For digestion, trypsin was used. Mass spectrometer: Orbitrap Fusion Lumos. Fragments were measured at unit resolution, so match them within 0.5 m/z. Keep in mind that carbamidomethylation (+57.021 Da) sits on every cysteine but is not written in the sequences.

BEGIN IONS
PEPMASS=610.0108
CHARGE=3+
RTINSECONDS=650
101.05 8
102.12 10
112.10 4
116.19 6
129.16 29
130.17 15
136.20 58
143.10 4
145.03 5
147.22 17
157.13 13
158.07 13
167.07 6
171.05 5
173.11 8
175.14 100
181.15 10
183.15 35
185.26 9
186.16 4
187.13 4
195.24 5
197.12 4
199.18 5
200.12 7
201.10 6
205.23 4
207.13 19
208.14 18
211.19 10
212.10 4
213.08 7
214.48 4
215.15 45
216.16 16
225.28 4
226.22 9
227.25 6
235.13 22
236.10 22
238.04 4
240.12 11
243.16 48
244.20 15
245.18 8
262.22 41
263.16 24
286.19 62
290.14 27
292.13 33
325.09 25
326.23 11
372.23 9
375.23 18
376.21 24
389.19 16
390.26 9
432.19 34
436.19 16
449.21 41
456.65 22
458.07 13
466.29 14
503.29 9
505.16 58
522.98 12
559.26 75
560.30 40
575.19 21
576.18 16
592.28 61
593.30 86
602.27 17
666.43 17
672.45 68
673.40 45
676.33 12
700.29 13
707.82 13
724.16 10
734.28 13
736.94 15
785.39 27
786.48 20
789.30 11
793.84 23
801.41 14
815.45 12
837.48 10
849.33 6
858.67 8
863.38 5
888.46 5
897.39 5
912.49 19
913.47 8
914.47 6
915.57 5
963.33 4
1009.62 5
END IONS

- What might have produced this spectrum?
  LETAEKENQILGITLR
Assignment confidence: 99%
Not ruled out: -

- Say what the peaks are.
  175.14,y1
559.26,y5
672.45,y6
243.16,b2
215.15,a2
449.21,b8-18^2
389.19,y3
801.41,b7
157.13,y1-18
372.23,y3-17
1009.62,y9-18
195.24,y3^2

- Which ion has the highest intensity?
  m/z 175.14 is y1: the last residue (R), charge 1+.

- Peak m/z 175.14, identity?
  It is y1 at m/z 175.14: the last residue (R), charge 1+.